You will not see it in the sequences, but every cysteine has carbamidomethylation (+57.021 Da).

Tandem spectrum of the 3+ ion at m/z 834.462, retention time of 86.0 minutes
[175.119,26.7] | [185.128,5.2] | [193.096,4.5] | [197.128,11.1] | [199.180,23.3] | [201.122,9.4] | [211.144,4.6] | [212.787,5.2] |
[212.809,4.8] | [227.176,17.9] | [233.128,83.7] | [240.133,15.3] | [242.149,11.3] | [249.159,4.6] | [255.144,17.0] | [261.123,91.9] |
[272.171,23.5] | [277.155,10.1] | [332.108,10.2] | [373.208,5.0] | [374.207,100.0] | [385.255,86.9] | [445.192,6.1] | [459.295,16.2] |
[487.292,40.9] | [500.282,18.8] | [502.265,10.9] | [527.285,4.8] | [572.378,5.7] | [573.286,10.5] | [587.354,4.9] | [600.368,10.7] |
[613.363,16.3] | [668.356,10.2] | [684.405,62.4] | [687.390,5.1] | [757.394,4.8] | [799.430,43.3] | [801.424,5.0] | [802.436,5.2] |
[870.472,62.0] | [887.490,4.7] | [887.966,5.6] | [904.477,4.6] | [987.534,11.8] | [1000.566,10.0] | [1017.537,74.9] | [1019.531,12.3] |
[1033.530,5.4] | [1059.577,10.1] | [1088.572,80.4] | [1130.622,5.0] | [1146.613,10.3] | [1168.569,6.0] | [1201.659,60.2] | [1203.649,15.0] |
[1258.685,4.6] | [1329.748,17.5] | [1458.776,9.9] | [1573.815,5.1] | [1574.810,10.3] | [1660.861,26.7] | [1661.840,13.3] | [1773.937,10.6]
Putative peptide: AGIPYLLLSDEDLAFADALKLPR
Reliability: 90%
Alternatives: -
Modified residues: none; Molecular formula: C116H185N27O34; Monoisotopic mass: 2500.3577 Da; Backbone bonds with an ion: 10 of 22; Neutral mass: 2500.364 Da
Annotated peaks:
[175.119,26.7] "y(1)" | [185.128,5.2] "n/a" | [193.096,4.5] "n/a" | [197.128,11.1] "n/a" | [199.180,23.3] "n/a" | [201.122,9.4] "n/a" | [211.144,4.6] "n/a" | [212.787,5.2] "n/a" |
[212.809,4.8] "n/a" | [227.176,17.9] "n/a" | [233.128,83.7] "n/a" | [240.133,15.3] "n/a" | [242.149,11.3] "b(3)" | [249.159,4.6] "n/a" | [255.144,17.0] "y(2)-NH3" | [261.123,91.9] "n/a" |
[272.171,23.5] "y(2)" | [277.155,10.1] "n/a" | [332.108,10.2] "n/a" | [373.208,5.0] "n/a" | [374.207,100.0] "n/a" | [385.255,86.9] "y(3)" | [445.192,6.1] "n/a" | [459.295,16.2] "n/a" |
[487.292,40.9] "n/a" | [500.282,18.8] "n/a" | [502.265,10.9] "b(5)" | [527.285,4.8] "n/a" | [572.378,5.7] "n/a" | [573.286,10.5] "n/a" | [587.354,4.9] "n/a" | [600.368,10.7] "n/a" |
[613.363,16.3] "n/a" | [668.356,10.2] "n/a" | [684.405,62.4] "n/a" | [687.390,5.1] "n/a" | [757.394,4.8] "n/a" | [799.430,43.3] "n/a" | [801.424,5.0] "n/a" | [802.436,5.2] "n/a" |
[870.472,62.0] "n/a" | [887.490,4.7] "n/a" | [887.966,5.6] "n/a" | [904.477,4.6] "n/a" | [987.534,11.8] "n/a" | [1000.566,10.0] "y(18)++" | [1017.537,74.9] "n/a" | [1019.531,12.3] "n/a" |
[1033.530,5.4] "n/a" | [1059.577,10.1] "n/a" | [1088.572,80.4] "n/a" | [1130.622,5.0] "y(20)++" | [1146.613,10.3] "n/a" | [1168.569,6.0] "n/a" | [1201.659,60.2] "n/a" | [1203.649,15.0] "n/a" |
[1258.685,4.6] "n/a" | [1329.748,17.5] "y(12)" | [1458.776,9.9] "y(13)" | [1573.815,5.1] "y(14)" | [1574.810,10.3] "n/a" | [1660.861,26.7] "y(15)" | [1661.840,13.3] "n/a" | [1773.937,10.6] "y(16)"

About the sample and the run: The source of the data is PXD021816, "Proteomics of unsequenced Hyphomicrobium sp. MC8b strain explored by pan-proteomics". Source species: Hyphomicrobium sp. MC8b. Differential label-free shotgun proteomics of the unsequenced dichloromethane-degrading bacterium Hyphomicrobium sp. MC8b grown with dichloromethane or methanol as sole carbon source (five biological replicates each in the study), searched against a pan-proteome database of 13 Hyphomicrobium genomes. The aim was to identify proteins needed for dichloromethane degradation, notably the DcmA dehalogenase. Sample conditions: strain: MC8b; material: cells; medium: mineral minimal medium; time: exponential phase; genome: PRJEB40967. The digest was prepared with trypsin. Data were collected on Q Exactive HF.